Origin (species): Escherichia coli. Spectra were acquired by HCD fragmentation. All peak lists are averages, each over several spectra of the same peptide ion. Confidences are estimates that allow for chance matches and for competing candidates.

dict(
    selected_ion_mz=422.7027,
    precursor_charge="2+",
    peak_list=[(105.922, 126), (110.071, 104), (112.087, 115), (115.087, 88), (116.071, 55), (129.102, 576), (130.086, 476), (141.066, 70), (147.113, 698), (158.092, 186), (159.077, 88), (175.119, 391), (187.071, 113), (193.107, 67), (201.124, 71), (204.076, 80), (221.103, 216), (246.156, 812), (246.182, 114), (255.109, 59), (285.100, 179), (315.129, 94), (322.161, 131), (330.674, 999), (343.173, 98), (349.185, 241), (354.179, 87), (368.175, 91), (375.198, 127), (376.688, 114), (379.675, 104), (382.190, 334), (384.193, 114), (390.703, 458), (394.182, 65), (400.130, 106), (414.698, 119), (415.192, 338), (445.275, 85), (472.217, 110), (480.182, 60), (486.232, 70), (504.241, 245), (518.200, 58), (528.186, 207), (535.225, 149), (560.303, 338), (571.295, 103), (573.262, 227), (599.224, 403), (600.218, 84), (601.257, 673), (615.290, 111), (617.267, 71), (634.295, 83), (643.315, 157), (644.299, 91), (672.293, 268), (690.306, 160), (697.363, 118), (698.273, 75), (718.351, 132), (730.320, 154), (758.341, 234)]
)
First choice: M(+15.99)HDQAVK
Confidence: confident
Modified residues: oxidation on M1
Calculated monoisotopic mass: 843.3909 Da
Share of listed intensity explained: 37%
Taxon: Escherichia coli
Fragment annotation: Imm-H = 110.071 | y1-H2O = 129.102 | y1-NH3 = 130.086 | y1 = 147.113 | b2-CH4SO = 221.103 | y2 = 246.182 | b2 = 285.100 | int(DQA) = 315.129 | y6 2+ = 349.185 | p-CH4SO 2+ = 390.703 | b3 = 400.130 | y4 = 445.275 | b4 = 528.186 | b5-CH4SO = 535.225 | y5 = 560.303 | b5 = 599.224 | b5 13C = 600.218 | b6-CH4SO = 634.295 | y6 = 697.363